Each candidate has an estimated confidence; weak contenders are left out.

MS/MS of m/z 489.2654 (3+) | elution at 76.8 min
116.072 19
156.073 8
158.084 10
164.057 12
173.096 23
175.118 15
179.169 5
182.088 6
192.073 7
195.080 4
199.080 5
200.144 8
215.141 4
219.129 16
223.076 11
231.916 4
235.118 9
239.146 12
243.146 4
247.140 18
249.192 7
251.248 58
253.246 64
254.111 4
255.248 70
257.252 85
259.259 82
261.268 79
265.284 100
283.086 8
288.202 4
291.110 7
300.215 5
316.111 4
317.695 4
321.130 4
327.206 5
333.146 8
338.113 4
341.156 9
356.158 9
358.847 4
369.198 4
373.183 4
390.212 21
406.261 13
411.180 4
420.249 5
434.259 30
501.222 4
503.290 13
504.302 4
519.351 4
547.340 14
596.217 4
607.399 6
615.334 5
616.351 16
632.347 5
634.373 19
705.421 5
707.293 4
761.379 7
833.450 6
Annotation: y1 175.118, y3 390.212, y4 503.290, y5 632.347, y6 761.379, b1 434.259, b2 547.340, b3 634.373, b4 705.421, y3-NH3 373.183, y4-H2O++ 243.146, b3-H2O 616.351, a1 406.261, a2 519.351
Shortlist:
1. [TMTpro]-ELSAEELSQR [0.99]
Chemical formula: C55[13C]7H105N15[15N]2O23
Precursor mass error: -0.1 ppm
Matched intensity: 17%
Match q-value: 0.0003
Protein: Eukaryotic translation initiation factor 4 gamma, 3 (Eif4g3, A0A8C2N0C6)
Protein's organism: Cricetulus griseus
Measured neutral mass: 1464.774 Da
Order taken from the database: S8-Q9

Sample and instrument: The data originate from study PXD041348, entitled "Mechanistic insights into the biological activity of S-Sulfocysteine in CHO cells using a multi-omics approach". The sample under study is from Cricetulus griseus. Proteins were cut into peptides with trypsin. The instrument in this experiment was timsTOF Pro.